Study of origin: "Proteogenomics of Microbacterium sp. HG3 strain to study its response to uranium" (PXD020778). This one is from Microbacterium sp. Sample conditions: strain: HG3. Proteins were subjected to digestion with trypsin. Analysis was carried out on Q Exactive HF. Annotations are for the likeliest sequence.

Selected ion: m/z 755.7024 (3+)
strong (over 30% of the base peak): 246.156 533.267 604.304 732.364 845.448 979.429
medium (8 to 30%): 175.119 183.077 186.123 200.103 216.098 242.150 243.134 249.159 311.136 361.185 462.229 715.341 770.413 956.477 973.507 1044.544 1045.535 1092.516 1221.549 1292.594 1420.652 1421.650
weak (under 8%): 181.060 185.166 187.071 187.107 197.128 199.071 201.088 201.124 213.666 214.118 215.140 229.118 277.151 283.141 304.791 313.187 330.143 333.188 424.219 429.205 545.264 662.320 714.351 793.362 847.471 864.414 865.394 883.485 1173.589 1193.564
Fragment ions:
y1 +R	175.119
y2 +A	246.156
y3 +D	361.185
y4 +T	462.229
y5 +A	533.267
y6 +A	604.304
y7 +Q	732.364
y8 +L	845.448
y9 +Q	973.507
y10 +A	1044.544
y11 +E	1173.589
b2 +YL	277.151
b5 +NRD	662.320
b6 +M	793.362
b8 +AD	979.429
b9 +L	1092.516
b10 +E	1221.549
b11 +A	1292.594
b12 +Q	1420.652
y7-H2O	714.351
y7-NH3	715.341
y9-NH3	956.477
a2	249.159
a10	1193.564
int(EA-H2O)	183.077
int(AD)	187.071
int(AQ)	200.103
int(EA)	201.088
int(DL-CO)	201.124
int(LE-CO)	215.140
int(DL)	229.118
int(QL)	242.150
int(LE)	243.134
int(AQL)	313.187
b12 M+1	1421.650
Possible sequences:
* YLNRDMADLEAQLQAATDAR: 99%
Modified residues: none
Monoisotopic mass: 2264.0855 Da
Precursor mass error: -0.1 ppm
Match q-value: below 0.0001
Observed mass: 2264.085 Da
Order not fixed by the main ion series: Y1-L2, N3-D5, A7-D8